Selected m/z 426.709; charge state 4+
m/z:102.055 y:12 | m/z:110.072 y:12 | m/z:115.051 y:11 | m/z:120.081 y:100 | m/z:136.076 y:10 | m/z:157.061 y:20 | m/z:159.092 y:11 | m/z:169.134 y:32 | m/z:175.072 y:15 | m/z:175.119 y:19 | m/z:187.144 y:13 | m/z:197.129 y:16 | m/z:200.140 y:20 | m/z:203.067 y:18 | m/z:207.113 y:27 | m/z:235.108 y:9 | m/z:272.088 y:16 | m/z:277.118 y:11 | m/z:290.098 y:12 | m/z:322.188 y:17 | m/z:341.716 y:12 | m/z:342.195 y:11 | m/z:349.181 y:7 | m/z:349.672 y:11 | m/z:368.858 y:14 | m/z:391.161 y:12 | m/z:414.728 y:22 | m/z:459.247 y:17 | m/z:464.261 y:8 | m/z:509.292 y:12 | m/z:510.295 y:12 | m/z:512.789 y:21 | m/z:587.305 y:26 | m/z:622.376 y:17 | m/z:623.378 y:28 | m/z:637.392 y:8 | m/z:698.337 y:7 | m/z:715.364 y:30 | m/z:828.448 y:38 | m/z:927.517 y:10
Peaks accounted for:
| m/z | ion |
|---|---|
| 175.119 | y1 |
| 322.188 | y2 |
| 459.247 | y3 |
| 587.305 | y4 |
| 715.364 | y5 |
| 828.448 | y6 |
| 414.728 | y6 2+ |
| 927.517 | y7 |
| 464.261 | y7 2+ |
| 512.789 | y8 2+ |
| 342.195 | y8 3+ |
| 203.067 | b2 |
| 290.098 | b3 |
| 698.337 | y5-NH3 |
| 349.672 | y5-NH3 2+ |
| 272.088 | b3-H2O |
| 175.072 | a2 |
| 169.134 | internal-PV-CO |
| 197.129 | internal-PV |
| 207.113 | internal-SF-CO |
| 235.108 | internal-SF |
| 277.118 | internal-FE |
| 391.161 | internal-FEN |
| 102.055 | immonium E |
| 110.072 | immonium H |
| 120.081 | immonium F |
Leading candidate: SDSFENPVLQQHFR [99%]
Mods: none
Monoisotopic mass: 1702.8063 Da
Matched intensity: 73%
Taxon: Homo sapiens
Measured neutral mass: 1702.807 Da

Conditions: The sample originates from Homo sapiens. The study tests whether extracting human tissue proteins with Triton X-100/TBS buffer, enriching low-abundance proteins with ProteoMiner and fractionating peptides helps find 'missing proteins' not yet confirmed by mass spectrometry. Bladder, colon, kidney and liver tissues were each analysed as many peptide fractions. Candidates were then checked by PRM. Experimental condition: material: bladder tissue; method: LC-MS/MS, Q Exactive HF. Digestion of the proteins employed trypsin. Fragment ions were generated by HCD.